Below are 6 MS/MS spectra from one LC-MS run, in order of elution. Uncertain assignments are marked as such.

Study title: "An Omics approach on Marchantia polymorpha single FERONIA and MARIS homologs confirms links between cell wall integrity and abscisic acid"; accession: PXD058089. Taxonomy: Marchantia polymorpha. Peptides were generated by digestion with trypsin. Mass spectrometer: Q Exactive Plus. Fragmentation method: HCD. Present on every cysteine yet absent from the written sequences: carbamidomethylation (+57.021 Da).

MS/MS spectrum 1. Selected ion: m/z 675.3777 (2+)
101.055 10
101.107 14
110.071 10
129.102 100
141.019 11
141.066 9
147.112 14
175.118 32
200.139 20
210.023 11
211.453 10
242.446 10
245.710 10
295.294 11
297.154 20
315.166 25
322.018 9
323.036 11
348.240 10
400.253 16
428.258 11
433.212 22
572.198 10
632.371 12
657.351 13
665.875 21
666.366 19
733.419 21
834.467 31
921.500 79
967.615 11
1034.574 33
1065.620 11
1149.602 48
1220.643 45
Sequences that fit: {"KADLSTTTTGVVR picked at isotope +1": 0.99}
Assignments:
175.118	y1
632.371	y6
733.419	y7
834.467	y8
921.500	y9
1034.574	y10
1149.602	y11
1220.643	y12
200.139	b2
315.166	b3
297.154	b3-H2O
101.107	a1
665.875	p-H2O++
666.366	p-NH3++

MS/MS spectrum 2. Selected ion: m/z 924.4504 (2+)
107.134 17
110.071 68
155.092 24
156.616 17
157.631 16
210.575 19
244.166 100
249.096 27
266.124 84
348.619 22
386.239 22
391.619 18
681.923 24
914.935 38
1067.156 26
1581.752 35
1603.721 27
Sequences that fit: {"DLEEEGLKLCWETPK picked at isotope +1": 0.35, "other": 0.65}
Assignments:
244.166	y2
1603.721	b13
914.935	p-H2O++

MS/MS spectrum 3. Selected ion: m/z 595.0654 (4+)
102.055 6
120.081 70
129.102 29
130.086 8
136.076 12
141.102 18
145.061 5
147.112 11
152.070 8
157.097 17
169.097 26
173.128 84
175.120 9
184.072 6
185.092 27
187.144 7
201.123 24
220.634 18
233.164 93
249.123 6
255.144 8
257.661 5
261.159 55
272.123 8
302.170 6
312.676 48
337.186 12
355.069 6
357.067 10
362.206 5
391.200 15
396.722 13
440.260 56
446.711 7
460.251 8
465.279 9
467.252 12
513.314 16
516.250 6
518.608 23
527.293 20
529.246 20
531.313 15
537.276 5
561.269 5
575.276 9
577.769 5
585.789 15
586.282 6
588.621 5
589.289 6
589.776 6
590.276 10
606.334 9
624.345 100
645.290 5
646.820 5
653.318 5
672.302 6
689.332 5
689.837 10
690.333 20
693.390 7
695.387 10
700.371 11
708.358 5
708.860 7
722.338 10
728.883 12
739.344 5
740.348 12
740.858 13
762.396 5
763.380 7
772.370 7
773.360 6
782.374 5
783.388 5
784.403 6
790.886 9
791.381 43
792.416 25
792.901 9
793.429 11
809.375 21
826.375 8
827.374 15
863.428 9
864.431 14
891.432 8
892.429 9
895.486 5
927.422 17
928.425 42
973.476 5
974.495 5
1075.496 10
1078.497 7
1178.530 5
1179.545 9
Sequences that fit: {"FLADNQTTVEKPAPAPAPSPAPR picked at isotope +2": 0.99}
Assignments:
175.120	y1
440.260	y4
220.634	y4++
527.293	y5
624.345	y6
312.676	y6++
695.387	y7
396.722	y8++
693.390	y14++
793.429	y16++
261.159	b2
561.269	b5
689.332	b6
891.432	b8
708.358	b13++
792.416	b15++
255.144	y2-NH3
606.334	y6-H2O
672.302	b6-NH3
772.370	b7-H2O
773.360	b7-NH3
973.476	b9-NH3
783.388	b15-H2O++
233.164	a2
863.428	a8
302.170	int. TTV
337.186	int. PAPA
102.055	imm(E)
120.081	imm(F)
690.333	b6 13C
708.860	b13++ 13C
864.431	a8 13C
892.429	b8 13C

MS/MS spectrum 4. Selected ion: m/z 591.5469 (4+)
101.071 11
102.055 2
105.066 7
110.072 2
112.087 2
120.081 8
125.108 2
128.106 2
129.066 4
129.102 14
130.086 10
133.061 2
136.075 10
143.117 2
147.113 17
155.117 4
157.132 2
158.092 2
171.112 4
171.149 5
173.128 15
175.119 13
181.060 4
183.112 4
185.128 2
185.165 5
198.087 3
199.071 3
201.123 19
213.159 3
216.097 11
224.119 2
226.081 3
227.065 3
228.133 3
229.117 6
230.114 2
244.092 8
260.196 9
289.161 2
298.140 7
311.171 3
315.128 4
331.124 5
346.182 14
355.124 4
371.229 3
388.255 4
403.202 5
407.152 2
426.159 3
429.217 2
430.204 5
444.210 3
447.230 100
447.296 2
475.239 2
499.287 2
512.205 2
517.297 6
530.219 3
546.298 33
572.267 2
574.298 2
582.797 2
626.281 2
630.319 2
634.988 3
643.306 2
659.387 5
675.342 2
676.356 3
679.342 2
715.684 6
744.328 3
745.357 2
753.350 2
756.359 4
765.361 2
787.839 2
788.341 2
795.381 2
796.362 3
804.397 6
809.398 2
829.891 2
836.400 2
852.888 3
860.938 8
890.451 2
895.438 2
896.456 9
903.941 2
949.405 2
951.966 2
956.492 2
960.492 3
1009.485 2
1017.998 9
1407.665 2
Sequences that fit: {"EQ(+0.98)AAELLEGSKVM(+15.99)DWLVANSR": 0.65, "EQAAELLEGSKVM(+15.99)DWLVANSR picked at isotope +1": 0.15, "other": 0.20}
Assignments for the leading candidate:
175.119	y1
447.230	y4
224.119	y4++
546.298	y5
659.387	y6
960.492	y8
804.397	y14++
860.938	y15++
574.298	y15+++
530.219	b5
643.306	b6
852.888	b15++
158.092	y1-NH3
429.217	y4-H2O
430.204	y4-NH3
795.381	y14-H2O++
512.205	b5-H2O
102.055	a1
112.087	imm(R-NH3)

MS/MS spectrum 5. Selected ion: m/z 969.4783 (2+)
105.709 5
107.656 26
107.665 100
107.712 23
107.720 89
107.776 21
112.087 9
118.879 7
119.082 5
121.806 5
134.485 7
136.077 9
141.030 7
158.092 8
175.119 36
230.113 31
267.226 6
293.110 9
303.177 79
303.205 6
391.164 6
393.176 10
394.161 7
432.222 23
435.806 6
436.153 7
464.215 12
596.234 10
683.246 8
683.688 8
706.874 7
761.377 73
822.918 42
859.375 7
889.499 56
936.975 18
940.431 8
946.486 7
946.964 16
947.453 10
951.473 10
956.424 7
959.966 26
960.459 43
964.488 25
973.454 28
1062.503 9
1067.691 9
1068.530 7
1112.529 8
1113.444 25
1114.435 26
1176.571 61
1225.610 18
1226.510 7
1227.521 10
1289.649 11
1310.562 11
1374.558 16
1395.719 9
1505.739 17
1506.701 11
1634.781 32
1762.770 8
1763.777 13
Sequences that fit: {"YETMAVLRPDISEEQR picked at isotope +1": 0.99}
Assignments:
175.119	y1
303.177	y2
432.222	y3
761.377	y6
973.454	y8
706.874	y12++
822.918	y14++
293.110	b2
394.161	b3
596.234	b5
964.488	b8
1176.571	b10
1289.649	b11
1505.739	b13
1634.781	b14
158.092	y1-NH3
859.375	y7-NH3
956.424	y8-NH3
1112.529	y9-NH3
1225.610	y10-NH3
1395.719	y12-NH3
946.486	b8-H2O
947.453	b8-NH3
959.966	p-H2O++
960.459	p-NH3++
112.087	imm(R-NH3)
136.077	imm(Y)

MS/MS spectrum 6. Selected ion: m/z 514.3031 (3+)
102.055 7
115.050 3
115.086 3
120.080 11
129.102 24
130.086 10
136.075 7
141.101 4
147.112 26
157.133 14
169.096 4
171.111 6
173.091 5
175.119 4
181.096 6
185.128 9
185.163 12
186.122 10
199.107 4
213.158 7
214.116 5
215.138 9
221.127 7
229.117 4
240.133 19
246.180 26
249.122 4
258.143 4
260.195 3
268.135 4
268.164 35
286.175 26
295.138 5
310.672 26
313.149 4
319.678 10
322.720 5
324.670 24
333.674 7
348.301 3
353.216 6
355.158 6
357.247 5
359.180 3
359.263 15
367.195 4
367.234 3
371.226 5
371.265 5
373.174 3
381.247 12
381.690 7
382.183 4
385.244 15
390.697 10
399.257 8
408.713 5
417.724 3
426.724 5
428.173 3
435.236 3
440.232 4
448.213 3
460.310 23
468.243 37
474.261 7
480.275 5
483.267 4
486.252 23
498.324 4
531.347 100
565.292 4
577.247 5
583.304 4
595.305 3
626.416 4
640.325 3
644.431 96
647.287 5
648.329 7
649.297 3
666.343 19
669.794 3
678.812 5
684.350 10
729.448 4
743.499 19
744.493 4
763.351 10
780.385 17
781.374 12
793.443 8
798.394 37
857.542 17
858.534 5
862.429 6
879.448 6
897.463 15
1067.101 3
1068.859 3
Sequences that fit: {"EKIDPTNVIATLVK": 0.99}
Precursor mass error: +0.2 ppm
Assignments:
147.112	y1
246.180	y2
359.263	y3
460.310	y4
531.347	y5
644.431	y6
322.720	y6++
743.499	y7
857.542	y8
258.143	b2
371.226	b3
486.252	b4
583.304	b5
684.350	b6
798.394	b7
897.463	b8
129.102	y1-H2O
130.086	y1-NH3
626.416	y6-H2O
240.133	b2-H2O
353.216	b3-H2O
468.243	b4-H2O
565.292	b5-H2O
666.343	b6-H2O
333.674	b6-H2O++
780.385	b7-H2O
781.374	b7-NH3
390.697	b7-H2O++
879.448	b8-H2O
440.232	b8-H2O++
102.055	a1
157.133	int. IA-CO
171.111	int. PT-CO
173.091	int. AT
181.096	int. PT-H2O
185.128	int. IA
185.163	int. VI-CO
186.122	int. NV-CO
199.107	int. PT
213.158	int. VI
214.116	int. NV
215.138	int. TL
229.117	int. ID
268.164	int. IAT-H2O
286.175	int. IAT
295.138	int. PTN-H2O
313.149	int. PTN
385.244	int. VIAT
399.257	int. IATL
428.173	int. DPTN